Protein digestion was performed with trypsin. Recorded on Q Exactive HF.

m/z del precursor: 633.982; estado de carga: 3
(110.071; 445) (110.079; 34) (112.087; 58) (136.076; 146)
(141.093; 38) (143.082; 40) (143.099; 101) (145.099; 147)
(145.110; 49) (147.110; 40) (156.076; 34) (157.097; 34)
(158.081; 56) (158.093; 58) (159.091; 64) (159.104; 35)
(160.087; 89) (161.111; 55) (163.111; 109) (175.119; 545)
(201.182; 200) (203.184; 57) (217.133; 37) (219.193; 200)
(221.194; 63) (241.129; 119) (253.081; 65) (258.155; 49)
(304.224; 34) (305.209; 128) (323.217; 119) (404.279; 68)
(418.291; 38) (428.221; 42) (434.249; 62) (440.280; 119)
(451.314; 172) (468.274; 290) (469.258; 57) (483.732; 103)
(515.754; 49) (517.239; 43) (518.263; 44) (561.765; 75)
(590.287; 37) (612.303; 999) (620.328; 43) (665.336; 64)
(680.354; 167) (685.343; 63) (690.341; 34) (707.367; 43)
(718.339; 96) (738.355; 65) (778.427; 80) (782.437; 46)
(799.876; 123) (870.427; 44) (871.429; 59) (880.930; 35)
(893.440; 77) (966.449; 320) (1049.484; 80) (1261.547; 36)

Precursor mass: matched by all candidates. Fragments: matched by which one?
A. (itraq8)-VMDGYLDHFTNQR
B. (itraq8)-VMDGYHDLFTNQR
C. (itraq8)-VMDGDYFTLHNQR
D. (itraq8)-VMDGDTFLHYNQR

Candidate B, (itraq8)-VMDGYHDLFTNQR.

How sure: 0.99
Assigned peaks: 110.071 immonium H | 112.087 immonium R-NH3 | 136.076 immonium Y | 158.093 y1-NH3 | 175.119 y1 | 305.209 tag ion | 404.279 b1 | 515.754 y8^2 | 518.263 y4 | 561.765 b7^2 | 665.336 y5 | 707.367 b4 | 778.427 y6 | 870.427 b5 | 893.440 y7